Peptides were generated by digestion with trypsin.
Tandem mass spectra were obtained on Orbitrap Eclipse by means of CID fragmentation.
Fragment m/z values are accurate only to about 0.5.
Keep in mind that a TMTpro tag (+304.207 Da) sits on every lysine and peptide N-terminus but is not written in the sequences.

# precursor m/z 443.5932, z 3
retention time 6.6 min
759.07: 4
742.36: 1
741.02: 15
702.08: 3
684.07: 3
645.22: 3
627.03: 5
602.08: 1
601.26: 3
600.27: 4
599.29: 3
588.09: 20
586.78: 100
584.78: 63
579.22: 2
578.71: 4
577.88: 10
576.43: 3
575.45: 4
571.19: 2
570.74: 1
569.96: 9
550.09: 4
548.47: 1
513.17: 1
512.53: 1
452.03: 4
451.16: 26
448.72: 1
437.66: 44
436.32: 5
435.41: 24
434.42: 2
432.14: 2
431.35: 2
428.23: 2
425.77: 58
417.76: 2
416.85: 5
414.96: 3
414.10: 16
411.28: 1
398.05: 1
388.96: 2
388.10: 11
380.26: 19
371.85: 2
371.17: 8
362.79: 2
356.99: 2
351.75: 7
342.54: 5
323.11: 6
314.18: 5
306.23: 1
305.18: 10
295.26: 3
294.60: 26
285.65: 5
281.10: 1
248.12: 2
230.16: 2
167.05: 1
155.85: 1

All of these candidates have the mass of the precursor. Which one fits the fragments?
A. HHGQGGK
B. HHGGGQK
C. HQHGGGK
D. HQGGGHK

D. Series b and y, matched ions: 3 for A, 2 for B, 6 for C and 17 for D.

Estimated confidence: 95%
Identified fragments: 451.16: y1 | 588.09: y2 | 294.60: y2++ | 645.22: y3 | 702.08: y4 | 759.07: y5 | 380.26: y5++ | 569.96: b2 | 684.07: b4 | 741.02: b5 | 414.10: a1 | 437.66: precursor-H2O+++ | 452.03: y1 iso1